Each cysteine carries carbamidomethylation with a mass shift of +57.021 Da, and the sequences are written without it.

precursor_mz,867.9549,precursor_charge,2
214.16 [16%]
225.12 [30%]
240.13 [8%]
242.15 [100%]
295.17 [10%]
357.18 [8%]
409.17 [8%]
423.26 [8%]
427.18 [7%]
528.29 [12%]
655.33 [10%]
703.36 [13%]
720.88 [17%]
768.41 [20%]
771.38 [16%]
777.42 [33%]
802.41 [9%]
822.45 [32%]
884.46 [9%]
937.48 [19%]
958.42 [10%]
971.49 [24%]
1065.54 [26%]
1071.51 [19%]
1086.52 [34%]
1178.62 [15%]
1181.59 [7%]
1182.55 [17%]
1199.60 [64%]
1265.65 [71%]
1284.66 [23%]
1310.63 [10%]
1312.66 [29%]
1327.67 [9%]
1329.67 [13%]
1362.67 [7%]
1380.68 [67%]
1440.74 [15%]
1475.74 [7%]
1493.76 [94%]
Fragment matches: {"295.17": "y2 +LY", "423.26": "y3 +K", "822.45": "y6 +RNE", "937.48": "y7 +D", "1065.54": "y8 +Q", "1178.62": "y9 +L", "1265.65": "y10 +S", "1380.68": "y11 +D", "1493.76": "y12 +L", "242.15": "b2 +IQ", "1440.74": "b12", "720.88": "b12++", "777.42": "b13++ +L", "1362.67": "y11-H2O", "1475.74": "y12-H2O", "802.41": "y13-H2O++", "225.12": "b2-NH3", "768.41": "b13-H2O++", "214.16": "a2", "357.18": "int(QLD)", "528.29": "int(RNEK)"}
Match: IQLDSLQDRNEKLY (99%)
Theoretical neutral mass: 1733.8948 Da
Error: +0.2 ppm
Bonds covered: 10 of 13
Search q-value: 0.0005
Protein: Malic enzyme (men-1, Q9U296)
Taxon: Caenorhabditis elegans
Precursor neutral mass: 1733.895 Da

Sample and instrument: Sample source (organism): Caenorhabditis elegans. Recorded for this sample: strain: syp-4::ha(ie29); gfp::cosa-1(meIs8); genotype: HA-tagged SYP-4, GFP-tagged COSA-1; material: meiotic nuclei from germline; time: young adult (48 hours after L1); medium: peptone-enriched nematode growth medium with E. coli OP50; treatment: bait: anti-HA antibody (SYP-4::HA); extract: anti-HA immunoprecipitation, in-gel digestion. Peptides were produced with chymotrypsin as the protease.